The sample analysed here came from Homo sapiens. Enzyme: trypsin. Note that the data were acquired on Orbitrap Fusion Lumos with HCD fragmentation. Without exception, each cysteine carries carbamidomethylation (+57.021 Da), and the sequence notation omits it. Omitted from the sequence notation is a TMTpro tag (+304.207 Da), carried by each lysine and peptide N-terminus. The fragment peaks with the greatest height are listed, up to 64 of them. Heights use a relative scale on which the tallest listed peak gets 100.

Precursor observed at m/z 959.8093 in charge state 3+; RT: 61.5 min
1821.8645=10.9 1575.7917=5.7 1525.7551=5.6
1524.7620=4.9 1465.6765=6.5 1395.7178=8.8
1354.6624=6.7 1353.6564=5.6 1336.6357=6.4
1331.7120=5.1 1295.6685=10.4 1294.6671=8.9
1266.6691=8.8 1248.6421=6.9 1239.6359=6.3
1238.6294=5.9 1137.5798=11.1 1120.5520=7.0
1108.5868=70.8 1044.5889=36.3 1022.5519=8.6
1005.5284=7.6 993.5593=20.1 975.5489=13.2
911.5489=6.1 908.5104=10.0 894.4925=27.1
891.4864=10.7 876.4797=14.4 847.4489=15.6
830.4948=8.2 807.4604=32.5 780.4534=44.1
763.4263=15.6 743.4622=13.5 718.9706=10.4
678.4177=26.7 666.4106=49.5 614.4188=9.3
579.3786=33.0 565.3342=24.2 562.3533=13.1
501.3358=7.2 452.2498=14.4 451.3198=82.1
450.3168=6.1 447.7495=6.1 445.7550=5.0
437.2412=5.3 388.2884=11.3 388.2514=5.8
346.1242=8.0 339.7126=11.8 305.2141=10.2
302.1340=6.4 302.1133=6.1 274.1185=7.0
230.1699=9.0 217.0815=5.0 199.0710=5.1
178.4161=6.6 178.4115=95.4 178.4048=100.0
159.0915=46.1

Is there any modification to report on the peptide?
Yes, it is modified: oxidation on M1.

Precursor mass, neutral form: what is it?
Take the m/z, subtract 1.00728, multiply what remains by 3, and you get 2876.406 Da.

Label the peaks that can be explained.
y1+ 451.32; b7+ 1108.59; y3+ 666.41; W immonium 159.09; y4+ 780.45; b7-CH4SO+ 1044.59; y2+ 579.38; b4+ 807.46; b5+ 894.49; b3+ 678.42; b2+ 565.33; b6+ 993.56; y4-NH3+ 763.43; b1+ 452.25; b5-H2O+ 876.48; b4-CH4SO+ 743.46; b6-H2O+ 975.55; y2-NH3+ 562.35; y7+ 1137.58; y5-NH3+ 891.49; b8+ isotope 1295.67; intact tag 305.21; y5+ 908.51; b3-CH4SO+ 614.42; b8+ 1294.67; a8+ 1266.67; b9+ 1395.72; y6+ 1022.55; b5-CH4SO+ 830.49; internal-TED 346.12; y6-NH3+ 1005.53; b2-CH4SO+ 501.34; internal-DW-CO 274.12; y7-NH3+ 1120.55; y9+ isotope 1354.66; y10-NH3+ 1465.68; internal-SVD 302.13; y9-NH3+ 1336.64; y8+ isotope 1239.64; internal-DW 302.11; y8+ 1238.63; b11-CH4SO+ 1575.79; y9+ 1353.66; b10+ isotope 1525.76; internal-ES-H2O 199.07; b9-CH4SO+ 1331.71; y5-H2O++ 445.76; internal-ES 217.08; b10+ 1524.76

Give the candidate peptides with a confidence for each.
M(+15.99)LLESVDWTEDTDNQNSQK
Reliability: near certain

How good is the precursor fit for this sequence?
Error +2.3 ppm vs. calculated m/z 959.8071.

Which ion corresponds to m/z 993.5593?
Identity of m/z 993.5593: b6+ - the first 6 residues (MLLESV), charge 1+.

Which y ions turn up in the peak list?
y1, y2, y3, y4, y5, y6, y7, y8 and y9.

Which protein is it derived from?
tRNA (carboxymethyluridine(34)-5-O)-methyltransferase ALKBH8 (ALKBH8, Q96BT7), residues 151 to 169.